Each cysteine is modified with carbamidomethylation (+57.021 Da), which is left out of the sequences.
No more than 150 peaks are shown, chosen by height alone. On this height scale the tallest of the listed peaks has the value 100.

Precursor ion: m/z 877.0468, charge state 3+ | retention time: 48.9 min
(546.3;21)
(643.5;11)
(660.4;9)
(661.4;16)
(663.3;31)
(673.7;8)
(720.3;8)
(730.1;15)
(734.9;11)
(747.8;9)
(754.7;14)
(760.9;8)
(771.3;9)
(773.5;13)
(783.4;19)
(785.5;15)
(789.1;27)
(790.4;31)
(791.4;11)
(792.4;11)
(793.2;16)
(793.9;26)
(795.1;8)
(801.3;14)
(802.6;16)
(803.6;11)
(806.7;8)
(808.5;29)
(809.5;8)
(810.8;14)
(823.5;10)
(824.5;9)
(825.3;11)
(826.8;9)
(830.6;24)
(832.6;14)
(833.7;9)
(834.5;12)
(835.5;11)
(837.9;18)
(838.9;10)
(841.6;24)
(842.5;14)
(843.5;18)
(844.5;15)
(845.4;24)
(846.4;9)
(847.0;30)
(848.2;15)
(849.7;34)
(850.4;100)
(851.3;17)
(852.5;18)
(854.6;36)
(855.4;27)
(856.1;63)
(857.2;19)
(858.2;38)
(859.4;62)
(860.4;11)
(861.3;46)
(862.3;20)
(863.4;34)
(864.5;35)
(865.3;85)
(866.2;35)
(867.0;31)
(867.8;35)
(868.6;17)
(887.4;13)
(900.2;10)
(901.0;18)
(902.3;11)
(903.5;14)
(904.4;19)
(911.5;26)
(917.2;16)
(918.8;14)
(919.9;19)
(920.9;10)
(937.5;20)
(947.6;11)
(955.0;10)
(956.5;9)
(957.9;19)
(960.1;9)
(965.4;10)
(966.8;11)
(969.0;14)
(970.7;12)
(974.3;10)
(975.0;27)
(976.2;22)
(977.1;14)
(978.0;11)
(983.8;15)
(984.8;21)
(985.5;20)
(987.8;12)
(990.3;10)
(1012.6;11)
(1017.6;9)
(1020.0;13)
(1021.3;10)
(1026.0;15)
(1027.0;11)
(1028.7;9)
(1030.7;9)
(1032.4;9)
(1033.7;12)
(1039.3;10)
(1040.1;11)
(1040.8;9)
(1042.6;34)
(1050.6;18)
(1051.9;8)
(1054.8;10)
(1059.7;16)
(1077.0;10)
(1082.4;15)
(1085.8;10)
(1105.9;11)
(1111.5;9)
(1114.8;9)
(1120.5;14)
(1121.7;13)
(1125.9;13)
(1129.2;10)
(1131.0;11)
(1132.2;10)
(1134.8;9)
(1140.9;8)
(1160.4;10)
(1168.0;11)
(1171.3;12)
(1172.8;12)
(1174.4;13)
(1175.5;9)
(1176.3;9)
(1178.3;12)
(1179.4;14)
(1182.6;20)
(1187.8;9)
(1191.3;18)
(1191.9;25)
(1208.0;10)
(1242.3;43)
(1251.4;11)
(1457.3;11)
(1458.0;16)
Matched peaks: 546.3 y5, 661.4 y6 +D, 808.5 y7 +M[+15.9949], 937.5 y8 +E, 1050.6 y9 +L, 863.4 y15++, 919.9 y16++ +I, 663.3 b5, 720.3 b6 +G, 904.4 b8 +AI, 790.4 b14++, 847.0 b15++ +L, 1042.6 b18++ +EM[+15.9949]D, 1242.3 b22++, 809.5 y7 M+1
Proposed peptide: M[+15.9949]SNWQGAIDSCLEALEM[+15.9949]DPSNTK (prob. 90%)
PTMs: oxidation on M1 and oxidation on M17
Formula: C107H169N29O42S3
Monoisotopic mass: 2628.1142 Da
Bond coverage: 10 of 22
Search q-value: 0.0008
Protein match: Peptidyl-prolyl cis-trans isomerase D (Ppid, Q9CR16)
Observed mass: 2628.119 Da

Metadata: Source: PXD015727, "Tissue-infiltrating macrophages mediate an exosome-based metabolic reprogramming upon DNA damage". Sample organism: Mus musculus. Experimental condition: run type: fraction series; material: bone marrow-derived macrophage conditioned medium; medium: serum-free medium; time: 24 hours culture; extract: SDS-PAGE gel slices, in-gel trypsin digest. The proteins had been digested by trypsin. These spectra were measured on LTQ Orbitrap. Expect fragment mass errors of up to 0.5 m/z.